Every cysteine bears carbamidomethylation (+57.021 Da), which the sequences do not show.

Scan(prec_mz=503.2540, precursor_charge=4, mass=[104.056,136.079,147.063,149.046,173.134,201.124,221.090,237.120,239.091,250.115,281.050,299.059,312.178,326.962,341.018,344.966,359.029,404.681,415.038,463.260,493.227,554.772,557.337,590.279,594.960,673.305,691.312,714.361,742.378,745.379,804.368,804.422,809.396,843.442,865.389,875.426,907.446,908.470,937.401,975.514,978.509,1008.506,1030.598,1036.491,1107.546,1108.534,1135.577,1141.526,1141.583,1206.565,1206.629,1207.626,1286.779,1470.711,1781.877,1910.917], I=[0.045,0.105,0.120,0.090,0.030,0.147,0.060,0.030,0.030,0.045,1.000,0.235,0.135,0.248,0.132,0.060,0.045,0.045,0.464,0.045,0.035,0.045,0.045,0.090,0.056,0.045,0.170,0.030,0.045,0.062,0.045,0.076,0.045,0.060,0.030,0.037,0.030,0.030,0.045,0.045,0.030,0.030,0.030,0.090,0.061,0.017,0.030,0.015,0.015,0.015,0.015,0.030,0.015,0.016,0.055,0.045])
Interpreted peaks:
312.178: y2+ +HR
590.279: y4+ +YD
691.312: y5+ +T
875.426: y7+ +AL
1781.877: y14+
1910.917: y15+ +E
742.378: b6+
1036.491: b8+ +MY
1135.577: b9+ +V
673.305: y5-H2O+
201.124: a2+
Peptide: VEIRPM(+15.99)MYVALTYDHR (likely, 80%); alternatively VEIRPMM(+15.99)YVALTYDHR (long shot, 20%)
Measured neutral mass: 2008.987 Da

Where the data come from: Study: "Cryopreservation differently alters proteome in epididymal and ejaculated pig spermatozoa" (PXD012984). The sample was sourced from Sus scrofa domesticus. The study compares the proteome of fresh and frozen-thawed boar spermatozoa taken from the cauda epididymis and from the ejaculate of the same boars, which differ in how well they survive freezing. Four sperm sources (fresh and frozen-thawed, epididymal and ejaculated) were quantified by SWATH with three technical replicates each. Recorded for this sample: material: spermatozoa. The peptides result from digestion with trypsin. Acquired on TripleTOF 5600.